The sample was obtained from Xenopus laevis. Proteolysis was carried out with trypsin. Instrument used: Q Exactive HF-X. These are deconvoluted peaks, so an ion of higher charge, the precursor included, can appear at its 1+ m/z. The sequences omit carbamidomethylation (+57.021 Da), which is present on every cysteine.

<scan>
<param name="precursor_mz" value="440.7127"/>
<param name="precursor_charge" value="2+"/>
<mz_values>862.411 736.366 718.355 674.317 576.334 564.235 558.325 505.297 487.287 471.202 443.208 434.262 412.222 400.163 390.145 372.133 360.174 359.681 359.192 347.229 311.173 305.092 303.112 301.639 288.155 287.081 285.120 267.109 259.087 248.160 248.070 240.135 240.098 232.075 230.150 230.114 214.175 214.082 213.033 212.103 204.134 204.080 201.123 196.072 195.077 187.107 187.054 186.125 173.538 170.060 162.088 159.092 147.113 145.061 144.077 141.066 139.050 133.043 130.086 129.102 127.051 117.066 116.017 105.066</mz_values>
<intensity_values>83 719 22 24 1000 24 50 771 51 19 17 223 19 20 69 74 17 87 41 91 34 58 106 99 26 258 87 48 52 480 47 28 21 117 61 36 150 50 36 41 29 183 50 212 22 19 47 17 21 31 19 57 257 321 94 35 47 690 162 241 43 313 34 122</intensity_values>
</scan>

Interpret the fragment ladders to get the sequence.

The precursor m/z of 440.7127 at charge 2+ translates to a neutral mass of 879.411 Da.

We read the y series from the C-terminus, starting from water plus a proton (19.018):
y1 147.113: +128.095 = K
y2 248.160: +101.047 = T
y3 347.229: +99.069 = V
y4 434.262: +87.033 = S
y5 505.297: +71.035 = A
y6 576.334: +71.037 = A
y7 736.366: +160.032 = C(+57.02)
Subtracting the last y ion from MH+: 144.05 = a gap consistent with G + S

b-ion ladder, read starting at the N-terminus, from a single proton (1.007):
b2 145.061: +144.054 = a gap consistent with G + S
b3 305.092: +160.031 = C(+57.02)

Together the steps give [144.054]CAASVTK, with each open stretch written as its mass.

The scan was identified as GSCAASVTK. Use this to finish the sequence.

144.054: GS, 144.053 by calculation
Its calculated mass is 879.412 Da, and the precursor gives 879.411.

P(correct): 99%
Assignments:
y1: 147.113
y2: 248.160
y3: 347.229
y4: 434.262
y5: 505.297
y6: 576.334
y7: 736.366
b2: 145.061
b3: 305.092
y1-H2O: 129.102
y1-NH3: 130.086
y2-H2O: 230.150
y5-H2O: 487.287
y6-H2O: 558.325
y7-H2O: 718.355
y7-H2O^2+: 359.681
y7-NH3^2+: 360.174
b2-H2O: 127.051
b3-H2O: 287.081
a2: 117.066
internal SV: 187.107
internal VT: 201.123
internal CA-CO: 204.080
internal AAS-H2O: 212.103
internal AAS: 230.114
internal CA: 232.075
internal SC: 248.070
internal SVT: 288.155
internal CAA: 303.112
internal ASVT: 359.192
internal SCAA: 390.145
imm. C(cam): 133.043